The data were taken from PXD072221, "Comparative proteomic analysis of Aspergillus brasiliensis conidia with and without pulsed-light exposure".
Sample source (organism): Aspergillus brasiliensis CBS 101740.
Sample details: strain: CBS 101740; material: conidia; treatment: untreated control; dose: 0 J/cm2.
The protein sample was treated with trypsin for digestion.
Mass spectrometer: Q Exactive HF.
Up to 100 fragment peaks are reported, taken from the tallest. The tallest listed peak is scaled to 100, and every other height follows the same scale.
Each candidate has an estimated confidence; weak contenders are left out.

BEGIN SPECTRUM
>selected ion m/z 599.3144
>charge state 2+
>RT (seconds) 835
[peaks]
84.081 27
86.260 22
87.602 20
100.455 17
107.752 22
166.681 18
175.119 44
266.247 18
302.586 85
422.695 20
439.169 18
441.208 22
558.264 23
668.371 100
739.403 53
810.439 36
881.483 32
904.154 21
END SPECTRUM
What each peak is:
mz,ion
175.119,y1
441.208,b6-H2O
668.371,y6
739.403,y7
810.439,y8
881.483,y9
First choice: TGSAAAAPAPVER
Confidence: probable
Not ruled out: none in contention
Elemental formula: C50H84N16O18
Calculated monoisotopic mass: 1196.6149 Da
Explained intensity: 48%
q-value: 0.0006
From protein: PH domain-containing protein (ASPBRDRAFT_53404, A0A1L9UNP8)
Protein's organism: Aspergillus brasiliensis
Precursor neutral mass: 1196.614 Da